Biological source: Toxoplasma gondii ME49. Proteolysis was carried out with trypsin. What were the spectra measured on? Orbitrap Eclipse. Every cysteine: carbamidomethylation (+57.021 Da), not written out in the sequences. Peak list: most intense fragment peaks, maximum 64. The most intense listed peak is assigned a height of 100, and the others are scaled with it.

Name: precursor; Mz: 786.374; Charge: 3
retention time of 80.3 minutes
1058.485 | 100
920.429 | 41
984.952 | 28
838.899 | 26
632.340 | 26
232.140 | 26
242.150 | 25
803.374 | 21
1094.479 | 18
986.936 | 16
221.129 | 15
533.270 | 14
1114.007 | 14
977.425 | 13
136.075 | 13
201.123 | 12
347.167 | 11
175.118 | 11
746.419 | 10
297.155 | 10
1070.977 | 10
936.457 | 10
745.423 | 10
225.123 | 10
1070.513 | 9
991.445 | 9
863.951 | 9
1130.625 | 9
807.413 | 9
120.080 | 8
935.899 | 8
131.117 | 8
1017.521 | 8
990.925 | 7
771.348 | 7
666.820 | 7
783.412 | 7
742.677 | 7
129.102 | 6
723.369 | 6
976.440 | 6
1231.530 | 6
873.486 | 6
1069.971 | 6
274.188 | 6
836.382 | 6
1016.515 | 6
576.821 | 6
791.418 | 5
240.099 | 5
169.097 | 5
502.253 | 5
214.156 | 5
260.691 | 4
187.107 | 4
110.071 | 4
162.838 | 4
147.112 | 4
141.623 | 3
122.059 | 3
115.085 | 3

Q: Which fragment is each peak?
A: 175.118 is y1, 274.188 is y2, 666.820 is y11 2+, 723.369 is y12 2+, 803.374 is y13 2+, 838.899 is y14 2+, 984.952 is y16 2+, 1058.485 is y17 2+, 242.150 is b2, 920.429 is b15 2+, 976.440 is y16-NH3 2+, 1114.007 is y18-NH3 2+, 225.123 is b2-NH3, 214.156 is a2, 201.123 is internal LS, 120.080 is F immonium, 136.075 is Y immonium

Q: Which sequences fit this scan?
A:
#1 LQFEYACLLSCSPNRDEVR | secure, 99%

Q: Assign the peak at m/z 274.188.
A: The peak at m/z 274.188 comes from y2, that is, the last 2 residues (VR), charge 1+.